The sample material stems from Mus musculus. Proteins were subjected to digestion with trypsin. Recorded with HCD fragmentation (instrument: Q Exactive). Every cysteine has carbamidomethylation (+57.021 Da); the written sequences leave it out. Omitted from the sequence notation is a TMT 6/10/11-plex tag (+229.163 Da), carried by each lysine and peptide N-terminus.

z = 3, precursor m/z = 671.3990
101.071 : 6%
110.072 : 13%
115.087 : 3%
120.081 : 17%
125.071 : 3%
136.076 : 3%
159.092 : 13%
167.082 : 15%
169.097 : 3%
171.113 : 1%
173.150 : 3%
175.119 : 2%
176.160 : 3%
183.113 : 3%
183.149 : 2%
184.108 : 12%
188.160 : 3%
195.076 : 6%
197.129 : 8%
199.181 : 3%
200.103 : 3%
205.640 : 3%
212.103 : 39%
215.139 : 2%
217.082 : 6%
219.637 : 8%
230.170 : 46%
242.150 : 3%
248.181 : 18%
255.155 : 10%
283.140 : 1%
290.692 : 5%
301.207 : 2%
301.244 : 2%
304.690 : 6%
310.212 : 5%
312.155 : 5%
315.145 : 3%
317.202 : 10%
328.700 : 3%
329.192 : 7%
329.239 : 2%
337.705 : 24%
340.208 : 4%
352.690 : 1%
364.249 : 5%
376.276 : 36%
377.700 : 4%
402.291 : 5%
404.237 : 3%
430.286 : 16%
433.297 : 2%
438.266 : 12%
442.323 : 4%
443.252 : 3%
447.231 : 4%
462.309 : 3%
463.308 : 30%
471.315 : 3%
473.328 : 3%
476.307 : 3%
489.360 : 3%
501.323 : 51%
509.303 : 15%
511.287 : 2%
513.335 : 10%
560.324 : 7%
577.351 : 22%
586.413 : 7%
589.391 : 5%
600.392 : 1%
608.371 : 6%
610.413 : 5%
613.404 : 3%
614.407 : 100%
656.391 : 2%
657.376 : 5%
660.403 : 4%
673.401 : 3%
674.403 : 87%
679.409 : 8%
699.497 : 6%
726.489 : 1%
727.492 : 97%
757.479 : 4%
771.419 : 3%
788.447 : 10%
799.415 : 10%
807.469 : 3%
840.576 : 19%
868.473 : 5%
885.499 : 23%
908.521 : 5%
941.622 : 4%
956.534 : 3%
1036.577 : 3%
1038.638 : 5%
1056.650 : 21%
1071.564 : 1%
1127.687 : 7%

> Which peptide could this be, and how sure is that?
1) SIALLLTDAPNPNSK 99%

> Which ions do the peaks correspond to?
376.276 is y1, 463.308 is y2, 577.351 is y3, 674.403 is y4, 337.705 is y4++, 788.447 is y5, 885.499 is y6, 443.252 is y6++, 956.534 is y7, 1071.564 is y8, 317.202 is b1, 430.286 is b2, 501.323 is b3, 614.407 is b4, 727.492 is b5, 840.576 is b6, 941.622 is b7, 1056.650 is b8, 1127.687 is b9, 560.324 is y3-NH3, 656.391 is y4-H2O, 657.376 is y4-NH3, 328.700 is y4-H2O++, 329.192 is y4-NH3++, 771.419 is y5-NH3, 868.473 is y6-NH3, 1038.638 is b8-H2O, 402.291 is a2, 473.328 is a3, 586.413 is a4, 699.497 is a5, 169.097 is internal AP, 184.108 is internal PN-CO, 197.129 is internal LT-H2O, 212.103 is internal PN, 215.139 is internal LT, 217.082 is internal TD, 283.140 is internal APN, 230.170 is tag ion

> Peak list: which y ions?
y1, y2, y3, y4, y5, y6, y7 and y8.

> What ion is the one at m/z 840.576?
The peak at m/z 840.576 is b6: the first 6 residues (SIALLL), charge 1+.